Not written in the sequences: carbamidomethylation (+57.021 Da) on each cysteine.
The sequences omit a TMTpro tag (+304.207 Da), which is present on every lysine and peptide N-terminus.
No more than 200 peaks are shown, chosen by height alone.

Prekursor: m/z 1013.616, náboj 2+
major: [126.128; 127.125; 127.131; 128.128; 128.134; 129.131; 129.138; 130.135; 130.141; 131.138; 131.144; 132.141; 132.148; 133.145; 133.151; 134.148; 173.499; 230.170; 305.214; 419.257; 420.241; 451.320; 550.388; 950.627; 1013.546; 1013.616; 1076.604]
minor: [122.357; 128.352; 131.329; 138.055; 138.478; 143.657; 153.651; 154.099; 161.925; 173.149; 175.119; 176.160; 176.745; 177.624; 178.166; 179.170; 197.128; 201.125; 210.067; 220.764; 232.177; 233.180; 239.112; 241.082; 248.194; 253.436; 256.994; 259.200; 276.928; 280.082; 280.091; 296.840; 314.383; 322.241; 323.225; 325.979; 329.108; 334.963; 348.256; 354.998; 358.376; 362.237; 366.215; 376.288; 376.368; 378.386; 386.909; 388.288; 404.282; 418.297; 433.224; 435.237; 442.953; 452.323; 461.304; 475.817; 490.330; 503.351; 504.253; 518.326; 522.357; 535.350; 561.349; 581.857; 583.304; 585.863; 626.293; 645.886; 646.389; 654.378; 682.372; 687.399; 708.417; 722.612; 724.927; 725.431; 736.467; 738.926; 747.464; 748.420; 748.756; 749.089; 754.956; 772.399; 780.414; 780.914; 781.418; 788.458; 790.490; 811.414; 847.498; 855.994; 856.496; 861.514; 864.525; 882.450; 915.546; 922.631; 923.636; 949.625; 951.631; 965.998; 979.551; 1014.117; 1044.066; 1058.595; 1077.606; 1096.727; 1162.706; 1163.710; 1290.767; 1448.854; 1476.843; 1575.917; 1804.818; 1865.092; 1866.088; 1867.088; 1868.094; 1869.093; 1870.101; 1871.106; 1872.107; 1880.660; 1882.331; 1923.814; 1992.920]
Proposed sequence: NVKPDQWVK 0.99
Modifications: only the fixed ones
Chemical formula: C75[13C]21H155N17[15N]6O23
Calculated monoisotopic mass: 2025.2193 Da
Explained intensity: 76%
Backbone bonds with an ion: 8 of 8
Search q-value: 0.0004
Protein: Aminopeptidase (Npepps, F1M9V7)
Protein positions: 573-581
Neutral mass: 2025.217 Da
Order taken from the database: none
What each peak is:
126.128 tag reporter
127.125 tag reporter
127.131 tag reporter
128.128 tag reporter
128.134 tag reporter
129.131 tag reporter
129.138 tag reporter
130.135 tag reporter
130.141 tag reporter
131.138 tag reporter
131.144 tag reporter
132.141 tag reporter
132.148 tag reporter
133.145 tag reporter
133.151 tag reporter
134.148 tag reporter
305.214 intact tag
419.257 b1
451.320 y1
452.323 y1 isotope
490.330 a2
518.326 b2
550.388 y2
581.857 b5++
626.293 PDQWV internal
645.886 b6++
646.389 b6++ isotope
736.467 y3
738.926 b7++
754.956 y7++
788.458 b8++
847.498 y4-NH3
864.525 y4
922.631 a3
923.636 a3 isotope
950.627 b3
951.631 b3 isotope
979.551 y5
1013.616 p++
1014.117 p++ isotope
1058.595 y6-H2O
1076.604 y6
1077.606 y6 isotope
1162.706 b5
1163.710 b5 isotope
1290.767 b6
1448.854 a7
1476.843 b7
1575.917 b8

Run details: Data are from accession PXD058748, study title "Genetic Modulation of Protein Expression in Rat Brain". Sample: Rattus norvegicus. Sample conditions: material: whole brain. Proteolysis: trypsin. Instrument: Orbitrap Fusion (fragmentation by HCD).